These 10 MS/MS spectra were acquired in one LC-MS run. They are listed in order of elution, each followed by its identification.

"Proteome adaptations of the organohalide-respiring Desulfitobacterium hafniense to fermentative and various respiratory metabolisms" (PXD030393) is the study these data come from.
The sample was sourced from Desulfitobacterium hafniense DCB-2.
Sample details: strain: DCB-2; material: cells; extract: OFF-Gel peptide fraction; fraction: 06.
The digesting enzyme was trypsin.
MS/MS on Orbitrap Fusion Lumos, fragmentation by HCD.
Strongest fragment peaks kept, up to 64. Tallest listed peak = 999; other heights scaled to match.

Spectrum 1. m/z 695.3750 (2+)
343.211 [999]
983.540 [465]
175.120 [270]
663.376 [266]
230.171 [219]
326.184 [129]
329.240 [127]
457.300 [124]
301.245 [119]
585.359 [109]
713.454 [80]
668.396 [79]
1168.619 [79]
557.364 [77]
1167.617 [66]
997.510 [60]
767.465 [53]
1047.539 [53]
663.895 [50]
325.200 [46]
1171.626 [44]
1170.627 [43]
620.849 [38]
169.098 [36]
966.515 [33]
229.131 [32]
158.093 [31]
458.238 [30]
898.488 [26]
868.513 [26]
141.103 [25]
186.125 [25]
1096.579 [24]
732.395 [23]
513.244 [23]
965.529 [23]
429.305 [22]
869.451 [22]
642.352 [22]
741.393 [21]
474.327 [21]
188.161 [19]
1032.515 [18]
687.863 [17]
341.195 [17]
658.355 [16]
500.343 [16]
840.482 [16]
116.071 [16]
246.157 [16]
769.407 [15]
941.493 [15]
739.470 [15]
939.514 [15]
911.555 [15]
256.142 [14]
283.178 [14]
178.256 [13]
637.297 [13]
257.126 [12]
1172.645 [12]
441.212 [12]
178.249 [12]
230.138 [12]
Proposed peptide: (tmt)-VQQM(ox)VTDPAR
Estimated probability: 99%
Assignments: 175.120 = y1+, 246.157 = y2+, 343.211 = y3+, 458.238 = y4+, 658.355 = y6+, 329.240 = b1+, 457.300 = b2+, 585.359 = b3+, 732.395 = b4+, 1047.539 = b7+, 158.093 = y1-NH3+, 229.131 = y2-NH3+, 325.200 = y3-H2O+, 326.184 = y3-NH3+, 441.212 = y4-NH3+, 741.393 = y7-CH4SO+, 869.451 = y8-CH4SO+, 997.510 = y9-CH4SO+, 668.396 = b4-CH4SO+, 767.465 = b5-CH4SO+, 868.513 = b6-CH4SO+, 983.540 = b7-CH4SO+, 301.245 = a1+, 429.305 = a2+, 557.364 = a3+, 663.376 = prec-CH4SO++, 141.103 = internal-PA-CO, 169.098 = internal-PA, 257.126 = internal-QQ, 230.171 = cleaved tag

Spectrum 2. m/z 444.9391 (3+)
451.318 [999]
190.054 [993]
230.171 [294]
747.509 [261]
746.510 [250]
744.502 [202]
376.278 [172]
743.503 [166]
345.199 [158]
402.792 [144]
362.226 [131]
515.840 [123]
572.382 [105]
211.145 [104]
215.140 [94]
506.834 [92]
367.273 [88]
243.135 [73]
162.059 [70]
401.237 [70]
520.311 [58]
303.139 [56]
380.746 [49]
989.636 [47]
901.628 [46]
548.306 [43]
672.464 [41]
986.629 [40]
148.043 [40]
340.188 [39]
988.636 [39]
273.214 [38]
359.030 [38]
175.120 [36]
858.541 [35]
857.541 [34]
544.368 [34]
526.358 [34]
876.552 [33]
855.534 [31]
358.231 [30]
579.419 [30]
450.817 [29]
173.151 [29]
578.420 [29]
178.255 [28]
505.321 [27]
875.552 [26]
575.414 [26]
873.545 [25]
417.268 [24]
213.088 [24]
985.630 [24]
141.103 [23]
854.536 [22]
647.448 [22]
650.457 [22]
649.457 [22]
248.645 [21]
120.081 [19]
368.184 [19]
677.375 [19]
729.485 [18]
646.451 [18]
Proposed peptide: (ac)-M(ox)IEPAK(tmt)K(tmt)
Estimated probability: 99%
Assignments: 376.278 = y1+, 367.273 = y2++, 402.792 = y3++, 901.628 = y4+, 451.318 = y4++, 515.840 = y5++, 572.382 = y6++, 190.054 = b1+, 303.139 = b2+, 506.834 = y5-H2O++, 368.184 = b3-CH4SO+, 162.059 = a1+, 215.140 = internal-IE-CO, 243.135 = internal-IE, 340.188 = internal-IEP, 526.358 = internal-PAK(tmt), 230.171 = cleaved tag

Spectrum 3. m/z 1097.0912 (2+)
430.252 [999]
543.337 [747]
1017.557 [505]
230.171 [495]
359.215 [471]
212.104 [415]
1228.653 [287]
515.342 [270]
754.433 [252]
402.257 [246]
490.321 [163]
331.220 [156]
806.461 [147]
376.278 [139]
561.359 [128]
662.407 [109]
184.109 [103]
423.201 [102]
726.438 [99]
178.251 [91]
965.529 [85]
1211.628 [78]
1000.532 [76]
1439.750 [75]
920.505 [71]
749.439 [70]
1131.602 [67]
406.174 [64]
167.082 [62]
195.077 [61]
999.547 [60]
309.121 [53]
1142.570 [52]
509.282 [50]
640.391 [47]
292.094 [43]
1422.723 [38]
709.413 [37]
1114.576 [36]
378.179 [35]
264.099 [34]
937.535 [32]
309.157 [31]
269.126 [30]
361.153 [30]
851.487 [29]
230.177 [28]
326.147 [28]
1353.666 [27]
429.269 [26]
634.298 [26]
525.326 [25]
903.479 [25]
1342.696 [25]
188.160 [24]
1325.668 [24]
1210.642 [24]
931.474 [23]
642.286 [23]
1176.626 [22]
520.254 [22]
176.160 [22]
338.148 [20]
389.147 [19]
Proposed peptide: (tmt)-EALPNPNPNPNGSTANK(tmt)
Estimated probability: 99%
Assignments: 376.278 = y1+, 490.321 = y2+, 561.359 = y3+, 662.407 = y4+, 749.439 = y5+, 806.461 = y6+, 920.505 = y7+, 1017.557 = y8+, 509.282 = y8++, 1131.602 = y9+, 1228.653 = y10+, 1342.696 = y11+, 1439.750 = y12+, 359.215 = b1+, 430.252 = b2+, 543.337 = b3+, 640.391 = b4+, 754.433 = b5+, 851.487 = b6+, 965.529 = b7+, 1176.626 = b9+, 903.479 = y7-NH3+, 999.547 = y8-H2O+, 1000.532 = y8-NH3+, 1114.576 = y9-NH3+, 1210.642 = y10-H2O+, 1211.628 = y10-NH3+, 1325.668 = y11-NH3+, 1422.723 = y12-NH3+, 525.326 = b3-H2O+, 331.220 = a1+, 402.257 = a2+, 515.342 = a3+, 726.438 = a5+, 937.535 = a7+, 184.109 = internal-PN-CO, 212.104 = internal-PN, 269.126 = internal-PNG, 309.157 = internal-PNP, 326.147 = internal-NPN, 423.201 = internal-PNPN, 520.254 = internal-PNPNP, 634.298 = internal-PNPNPN, 230.171 = cleaved tag

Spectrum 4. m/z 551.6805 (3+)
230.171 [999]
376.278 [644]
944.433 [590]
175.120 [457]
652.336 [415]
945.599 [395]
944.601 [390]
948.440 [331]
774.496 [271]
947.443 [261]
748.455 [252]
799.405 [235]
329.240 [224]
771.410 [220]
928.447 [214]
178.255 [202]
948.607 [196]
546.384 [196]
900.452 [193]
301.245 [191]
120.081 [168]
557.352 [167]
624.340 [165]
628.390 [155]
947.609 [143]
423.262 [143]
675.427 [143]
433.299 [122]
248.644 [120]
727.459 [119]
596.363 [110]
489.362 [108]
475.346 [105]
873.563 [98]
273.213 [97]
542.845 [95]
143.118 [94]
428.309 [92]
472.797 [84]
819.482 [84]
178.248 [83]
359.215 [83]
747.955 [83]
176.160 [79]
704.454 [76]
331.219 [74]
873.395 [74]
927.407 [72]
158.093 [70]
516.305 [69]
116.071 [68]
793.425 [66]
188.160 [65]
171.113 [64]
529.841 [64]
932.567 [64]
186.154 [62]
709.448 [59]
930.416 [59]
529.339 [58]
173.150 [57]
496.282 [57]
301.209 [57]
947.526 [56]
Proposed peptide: (tmt)-EK(tmt)EVLYGK(tmt)
Estimated probability: 90%
Assignments: 376.278 = y1+, 433.299 = y2+, 596.363 = y3+, 709.448 = y4+, 359.215 = b1+, 423.262 = b3++, 472.797 = b4++, 529.339 = b5++, 331.219 = a1+, 230.171 = cleaved tag, 529.841 = b5++ isotope

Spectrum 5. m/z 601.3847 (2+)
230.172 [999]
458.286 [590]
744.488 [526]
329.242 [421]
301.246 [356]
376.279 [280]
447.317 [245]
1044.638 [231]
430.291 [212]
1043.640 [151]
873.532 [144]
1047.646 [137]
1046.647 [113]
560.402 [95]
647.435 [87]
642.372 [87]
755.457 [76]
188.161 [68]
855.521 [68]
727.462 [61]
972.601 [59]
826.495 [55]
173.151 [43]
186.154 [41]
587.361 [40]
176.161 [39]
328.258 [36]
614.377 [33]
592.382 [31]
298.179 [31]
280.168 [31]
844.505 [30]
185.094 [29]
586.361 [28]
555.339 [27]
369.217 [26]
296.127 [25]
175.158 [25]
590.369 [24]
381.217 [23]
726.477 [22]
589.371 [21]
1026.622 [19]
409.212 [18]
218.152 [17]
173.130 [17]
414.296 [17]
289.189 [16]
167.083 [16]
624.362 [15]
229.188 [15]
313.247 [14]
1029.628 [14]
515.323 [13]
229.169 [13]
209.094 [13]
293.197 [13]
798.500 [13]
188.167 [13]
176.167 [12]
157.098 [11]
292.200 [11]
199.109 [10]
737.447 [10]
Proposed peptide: (tmt)-VEPSLAK(tmt)
Estimated probability: 99%
Assignments: 376.279 = y1+, 447.317 = y2+, 560.402 = y3+, 647.435 = y4+, 744.488 = y5+, 873.532 = y6+, 329.242 = b1+, 458.286 = b2+, 555.339 = b3+, 642.372 = b4+, 755.457 = b5+, 826.495 = b6+, 726.477 = y5-H2O+, 727.462 = y5-NH3+, 855.521 = y6-H2O+, 624.362 = b4-H2O+, 737.447 = b5-H2O+, 301.246 = a1+, 430.291 = a2+, 614.377 = a4+, 798.500 = a6+, 592.382 = prec-H2O++, 157.098 = internal-PS-CO, 167.083 = internal-PS-H2O, 185.094 = internal-PS, 280.168 = internal-PSL-H2O, 298.179 = internal-PSL, 369.217 = internal-PSLA, 230.172 = cleaved tag

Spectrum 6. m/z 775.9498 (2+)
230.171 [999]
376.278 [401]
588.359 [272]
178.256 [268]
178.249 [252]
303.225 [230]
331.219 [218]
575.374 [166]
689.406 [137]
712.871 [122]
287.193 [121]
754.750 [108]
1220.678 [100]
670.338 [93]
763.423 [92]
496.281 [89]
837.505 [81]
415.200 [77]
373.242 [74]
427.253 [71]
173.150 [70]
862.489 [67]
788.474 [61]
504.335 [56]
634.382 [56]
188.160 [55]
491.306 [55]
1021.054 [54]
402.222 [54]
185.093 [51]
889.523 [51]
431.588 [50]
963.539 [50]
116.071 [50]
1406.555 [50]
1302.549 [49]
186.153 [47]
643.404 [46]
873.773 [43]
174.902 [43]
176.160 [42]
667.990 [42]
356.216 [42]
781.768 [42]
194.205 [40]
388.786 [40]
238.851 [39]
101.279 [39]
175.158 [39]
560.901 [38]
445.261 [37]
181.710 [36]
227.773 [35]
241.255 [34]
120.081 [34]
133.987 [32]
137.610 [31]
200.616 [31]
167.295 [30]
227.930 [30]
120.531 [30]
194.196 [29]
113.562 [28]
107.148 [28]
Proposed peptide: (tmt)-TPSFTVTPDK(tmt)
Estimated probability: 99%
Assignments: 376.278 = y1+, 491.306 = y2+, 588.359 = y3+, 689.406 = y4+, 788.474 = y5+, 889.523 = y6+, 445.261 = y6++, 1220.678 = y9+, 331.219 = b1+, 763.423 = b5+, 862.489 = b6+, 963.539 = b7+, 303.225 = a1+, 120.081 = imm(F), 230.171 = cleaved tag

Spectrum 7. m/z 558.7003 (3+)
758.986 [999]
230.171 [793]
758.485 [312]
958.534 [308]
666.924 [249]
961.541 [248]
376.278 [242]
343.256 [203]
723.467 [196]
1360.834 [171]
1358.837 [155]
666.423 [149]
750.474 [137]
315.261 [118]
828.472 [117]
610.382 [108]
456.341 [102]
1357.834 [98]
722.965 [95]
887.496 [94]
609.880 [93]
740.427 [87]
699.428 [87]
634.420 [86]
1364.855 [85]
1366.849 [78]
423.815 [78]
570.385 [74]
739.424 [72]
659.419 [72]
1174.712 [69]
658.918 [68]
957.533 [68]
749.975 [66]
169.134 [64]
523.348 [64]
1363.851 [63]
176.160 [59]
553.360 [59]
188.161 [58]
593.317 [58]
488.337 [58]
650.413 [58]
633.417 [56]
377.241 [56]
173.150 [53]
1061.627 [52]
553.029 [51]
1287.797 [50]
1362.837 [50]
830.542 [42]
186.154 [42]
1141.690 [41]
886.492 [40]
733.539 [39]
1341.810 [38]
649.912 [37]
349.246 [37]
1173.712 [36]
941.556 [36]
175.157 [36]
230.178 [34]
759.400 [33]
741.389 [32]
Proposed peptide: (tmt)-LLNEELK(tmt)K(tmt)
Estimated probability: 99%
Assignments: 376.278 = y1+, 733.539 = y2+, 423.815 = y3++, 488.337 = y4++, 609.880 = y6++, 666.423 = y7++, 343.256 = b1+, 456.341 = b2+, 570.385 = b3+, 699.428 = b4+, 828.472 = b5+, 941.556 = b6+, 649.912 = b7++, 553.360 = b3-NH3+, 315.261 = a1+, 553.029 = prec-NH3+++, 230.171 = cleaved tag, 610.382 = y6++ isotope, 650.413 = b7++ isotope

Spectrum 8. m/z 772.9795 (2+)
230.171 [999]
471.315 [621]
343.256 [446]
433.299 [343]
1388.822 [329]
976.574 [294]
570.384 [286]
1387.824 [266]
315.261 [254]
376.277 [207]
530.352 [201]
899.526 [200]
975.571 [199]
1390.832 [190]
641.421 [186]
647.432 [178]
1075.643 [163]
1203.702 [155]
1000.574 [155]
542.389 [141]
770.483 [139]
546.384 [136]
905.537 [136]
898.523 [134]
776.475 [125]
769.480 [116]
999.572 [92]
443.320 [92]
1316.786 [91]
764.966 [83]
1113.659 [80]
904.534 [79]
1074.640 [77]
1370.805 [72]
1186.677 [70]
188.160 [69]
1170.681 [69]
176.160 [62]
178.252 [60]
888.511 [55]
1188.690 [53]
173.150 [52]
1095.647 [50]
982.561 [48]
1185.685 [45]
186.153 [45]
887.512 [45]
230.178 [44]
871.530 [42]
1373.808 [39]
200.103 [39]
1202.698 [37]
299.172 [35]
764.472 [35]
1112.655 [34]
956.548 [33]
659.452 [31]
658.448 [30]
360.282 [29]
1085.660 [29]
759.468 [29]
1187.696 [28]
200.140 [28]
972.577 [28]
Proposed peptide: (tmt)-LQVAQETLGK(tmt)
Estimated probability: 99%
Assignments: 376.277 = y1+, 433.299 = y2+, 546.384 = y3+, 647.432 = y4+, 776.475 = y5+, 904.534 = y6+, 975.571 = y7+, 1074.640 = y8+, 1202.698 = y9+, 343.256 = b1+, 471.315 = b2+, 570.384 = b3+, 641.421 = b4+, 769.480 = b5+, 898.523 = b6+, 999.572 = b7+, 1112.655 = b8+, 887.512 = y6-NH3+, 315.261 = a1+, 443.320 = a2+, 542.389 = a3+, 200.103 = internal-AQ, 299.172 = internal-QVA, 230.171 = cleaved tag

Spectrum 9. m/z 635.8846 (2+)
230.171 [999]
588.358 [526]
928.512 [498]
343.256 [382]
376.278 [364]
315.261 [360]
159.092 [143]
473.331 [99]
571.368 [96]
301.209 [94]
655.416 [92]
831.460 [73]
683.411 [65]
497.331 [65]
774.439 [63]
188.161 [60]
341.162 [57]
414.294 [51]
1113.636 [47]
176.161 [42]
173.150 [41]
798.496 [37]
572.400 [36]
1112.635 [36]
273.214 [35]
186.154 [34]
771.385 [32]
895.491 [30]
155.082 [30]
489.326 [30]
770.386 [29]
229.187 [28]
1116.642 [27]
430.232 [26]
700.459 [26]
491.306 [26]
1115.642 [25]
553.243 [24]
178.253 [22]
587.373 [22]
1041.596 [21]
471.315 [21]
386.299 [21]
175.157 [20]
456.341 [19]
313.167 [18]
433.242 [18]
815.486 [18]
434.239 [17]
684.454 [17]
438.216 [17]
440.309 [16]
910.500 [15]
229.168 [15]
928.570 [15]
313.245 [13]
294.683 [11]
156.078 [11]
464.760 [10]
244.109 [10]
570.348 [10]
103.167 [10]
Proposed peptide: (tmt)-LPGWPDK(tmt)
Estimated probability: 99%
Assignments: 376.278 = y1+, 491.306 = y2+, 588.358 = y3+, 774.439 = y4+, 831.460 = y5+, 928.512 = y6+, 464.760 = y6++, 343.256 = b1+, 440.309 = b2+, 497.331 = b3+, 683.411 = b4+, 895.491 = b6+, 570.348 = y3-H2O+, 910.500 = y6-H2O+, 315.261 = a1+, 655.416 = a4+, 155.082 = internal-PG, 244.109 = internal-GW, 341.162 = internal-PGW, 438.216 = internal-PGWP, 553.243 = internal-PGWPD, 159.092 = imm(W), 230.171 = cleaved tag

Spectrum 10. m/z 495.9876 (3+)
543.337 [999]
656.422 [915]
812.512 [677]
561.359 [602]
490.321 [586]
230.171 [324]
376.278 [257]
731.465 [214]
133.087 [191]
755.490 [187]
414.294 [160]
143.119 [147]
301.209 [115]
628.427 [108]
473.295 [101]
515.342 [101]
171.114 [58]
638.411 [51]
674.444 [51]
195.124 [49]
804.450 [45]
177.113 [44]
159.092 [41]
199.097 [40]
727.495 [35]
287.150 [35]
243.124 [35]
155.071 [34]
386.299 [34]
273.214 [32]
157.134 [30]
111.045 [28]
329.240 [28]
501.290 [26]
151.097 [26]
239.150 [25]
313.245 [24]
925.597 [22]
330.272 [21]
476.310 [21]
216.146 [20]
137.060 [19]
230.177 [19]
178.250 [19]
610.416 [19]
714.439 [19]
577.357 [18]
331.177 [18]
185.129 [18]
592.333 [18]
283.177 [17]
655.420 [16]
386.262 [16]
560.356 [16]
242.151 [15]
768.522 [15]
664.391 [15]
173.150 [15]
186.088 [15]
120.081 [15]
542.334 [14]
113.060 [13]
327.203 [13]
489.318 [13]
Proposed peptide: (tmt)-ALELVGLANK(tmt)
Estimated probability: 99%
Assignments: 376.278 = y1+, 490.321 = y2+, 561.359 = y3+, 674.444 = y4+, 731.465 = y5+, 301.209 = b1+, 414.294 = b2+, 543.337 = b3+, 656.422 = b4+, 755.490 = b5+, 812.512 = b6+, 925.597 = b7+, 473.295 = y2-NH3+, 714.439 = y5-NH3+, 638.411 = b4-H2O+, 273.214 = a1+, 386.299 = a2+, 515.342 = a3+, 628.427 = a4+, 727.495 = a5+, 143.119 = internal-GL-CO, 157.134 = internal-LA-CO, 171.114 = internal-GL, 185.129 = internal-LA, 186.088 = internal-AN, 242.151 = internal-GLA, 230.171 = cleaved tag